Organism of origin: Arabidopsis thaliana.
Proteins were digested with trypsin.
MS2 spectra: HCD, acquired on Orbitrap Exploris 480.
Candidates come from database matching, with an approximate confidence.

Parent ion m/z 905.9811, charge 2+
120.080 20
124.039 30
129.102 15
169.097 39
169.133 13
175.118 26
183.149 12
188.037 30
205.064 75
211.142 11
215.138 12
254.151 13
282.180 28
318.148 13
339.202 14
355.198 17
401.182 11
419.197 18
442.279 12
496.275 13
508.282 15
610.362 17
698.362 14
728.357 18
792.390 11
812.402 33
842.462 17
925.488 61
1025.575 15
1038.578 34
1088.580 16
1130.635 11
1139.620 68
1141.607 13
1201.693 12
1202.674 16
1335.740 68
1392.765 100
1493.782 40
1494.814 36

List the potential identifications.
GM[Oxidation]LTGPVTILNW[Trp->Kynurenin]SFVR (90%)

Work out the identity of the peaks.
175.118,y(1)
508.282,y(4)
698.362,y(5)
812.402,y(6)
925.488,y(7)
1038.578,y(8)
1139.620,y(9)
1335.740,y(11)
1392.765,y(12)
205.064,b(2)
318.148,b(3)
419.197,b(4)
254.151,b(3)-CH4SO
355.198,b(4)-CH4SO
401.182,b(4)-H2O
215.138,int LT
120.080,imm(F)

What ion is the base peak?
The peak at m/z 1392.765 belongs to y(12), i.e. the last 12 residues (GPVTILNWSFVR), charge 1+.

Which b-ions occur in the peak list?
b2, b3 and b4.